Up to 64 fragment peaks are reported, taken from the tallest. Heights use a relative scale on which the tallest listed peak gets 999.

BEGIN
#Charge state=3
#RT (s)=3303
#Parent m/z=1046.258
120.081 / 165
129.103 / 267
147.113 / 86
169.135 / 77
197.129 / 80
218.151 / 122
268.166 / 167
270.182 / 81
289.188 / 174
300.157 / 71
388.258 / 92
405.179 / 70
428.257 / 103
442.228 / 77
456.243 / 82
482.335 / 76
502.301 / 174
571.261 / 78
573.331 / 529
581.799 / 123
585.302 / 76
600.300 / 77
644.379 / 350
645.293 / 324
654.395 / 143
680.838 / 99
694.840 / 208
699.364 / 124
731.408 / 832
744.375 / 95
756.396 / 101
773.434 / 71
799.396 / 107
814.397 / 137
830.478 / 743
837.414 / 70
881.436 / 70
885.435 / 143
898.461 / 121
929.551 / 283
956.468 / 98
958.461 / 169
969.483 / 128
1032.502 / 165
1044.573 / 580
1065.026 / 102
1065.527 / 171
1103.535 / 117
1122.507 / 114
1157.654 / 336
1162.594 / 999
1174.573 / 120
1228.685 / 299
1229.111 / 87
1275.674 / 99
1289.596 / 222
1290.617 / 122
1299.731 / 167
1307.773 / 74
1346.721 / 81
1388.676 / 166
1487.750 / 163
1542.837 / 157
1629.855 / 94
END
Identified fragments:
773.434 → y7
1162.594 → y10 +PYE
581.799 → y10++
1275.674 → y11 +I
1346.721 → y12 +A
1542.837 → y14 +PV
1629.855 → y15 +S
270.182 → b3 +VGI
482.335 → b5 +VL
1307.773 → b15
129.103 → a2
268.166 → internal PVA
120.081 → immonium F
Likeliest peptide: VGIVLGTGLGALANAVTSPVAIPYESLPGFPR, 90%
PTMs: none
Backbone bonds with an ion: 9 of 31
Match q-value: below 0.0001
Protein: Purine nucleoside phosphorylase (deoD, Q729W7)
Precursor neutral mass: 3135.752 Da
Order not shown by the fragments: V1-I3, V4-L5, G6-A15, V16-T17, P19-V20, P23-E25, S26-R32

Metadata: Species listed for the study: Nitratidesulfovibrio vulgaris str. Hildenborough and Methanococcus maripaludis S2. Sample conditions: material: whole cells; medium: CCMA medium, anaerobic, 37 °C; time: stationary phase. Digestion enzyme: trypsin. Instrument used: Orbitrap Exploris 480. Fragmentation used: HCD.